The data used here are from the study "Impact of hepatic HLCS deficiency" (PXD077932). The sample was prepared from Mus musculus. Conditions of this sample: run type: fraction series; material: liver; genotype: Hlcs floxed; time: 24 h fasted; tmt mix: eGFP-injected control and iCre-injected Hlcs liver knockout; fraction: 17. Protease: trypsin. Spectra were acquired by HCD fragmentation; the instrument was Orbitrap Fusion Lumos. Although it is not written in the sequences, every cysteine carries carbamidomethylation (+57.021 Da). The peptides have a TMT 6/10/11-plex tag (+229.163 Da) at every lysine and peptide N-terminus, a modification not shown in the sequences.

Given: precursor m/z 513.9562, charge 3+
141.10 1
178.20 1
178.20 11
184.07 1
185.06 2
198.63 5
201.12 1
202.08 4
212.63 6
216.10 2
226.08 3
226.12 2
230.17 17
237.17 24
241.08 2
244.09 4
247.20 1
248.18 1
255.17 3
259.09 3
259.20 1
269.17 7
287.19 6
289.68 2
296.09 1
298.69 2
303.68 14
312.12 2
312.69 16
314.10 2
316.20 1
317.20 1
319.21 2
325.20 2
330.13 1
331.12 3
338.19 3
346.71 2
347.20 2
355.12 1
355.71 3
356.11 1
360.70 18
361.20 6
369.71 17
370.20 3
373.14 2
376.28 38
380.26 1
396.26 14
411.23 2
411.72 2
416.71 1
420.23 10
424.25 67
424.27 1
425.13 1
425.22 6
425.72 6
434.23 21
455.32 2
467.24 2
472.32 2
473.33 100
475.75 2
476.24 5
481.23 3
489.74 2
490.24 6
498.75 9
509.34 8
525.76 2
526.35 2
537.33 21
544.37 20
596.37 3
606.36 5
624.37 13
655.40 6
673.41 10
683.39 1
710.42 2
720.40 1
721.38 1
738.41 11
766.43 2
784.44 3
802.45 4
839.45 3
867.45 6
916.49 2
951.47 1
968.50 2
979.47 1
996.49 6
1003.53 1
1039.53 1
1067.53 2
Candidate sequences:
1. GHLSNEEAPK 99%
Elemental formula: C61[13C]8H112N16[15N]2O21
Precursor mass error: +0.6 ppm
Bonds covered: 9 of 9
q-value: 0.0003
Source protein: Death-inducer obliterator 1 (Dido1, Q8C9B9)
Precursor neutral mass: 1538.847 Da
Residues whose order the peaks leave open: none
Fragment matches:
184.07,SN-H2O internal
201.12,LS internal
202.08,SN internal
212.63,b2²⁺
216.10,NE-CO internal
226.08,NE-H2O internal
230.17,tag ion
237.17,y2²⁺
241.08,EE-H2O internal
244.09,NE internal
259.09,EE internal
259.20,a1
269.17,b3²⁺
287.19,b1
303.68,b4-H2O²⁺
312.12,EEA-H2O internal
312.69,b4²⁺
330.13,EEA internal
331.12,SNE internal
355.12,NEE-H2O internal
360.70,b5-H2O²⁺
361.20,b5-NH3²⁺
369.71,b5²⁺
373.14,NEE internal
376.28,y1
396.26,a2
424.25,b2
425.22,b6-H2O²⁺
425.72,b6-NH3²⁺
434.23,b6²⁺
455.32,y2-H2O
473.33,y2
489.74,b7-H2O²⁺
490.24,b7-NH3²⁺
498.75,b7²⁺
509.34,a3
525.76,b8-NH3²⁺
526.35,y3-H2O
537.33,b3
544.37,y3
596.37,a4
606.36,b4-H2O
624.37,b4
655.40,y4-H2O
673.41,y4
710.42,a5
720.40,b5-H2O
721.38,b5-NH3
738.41,b5
784.44,y5-H2O
802.45,y5
839.45,a6
867.45,b6
916.49,y6
968.50,a7
979.47,b7-NH3
996.49,b7
1003.53,y7
1039.53,a8
1067.53,b8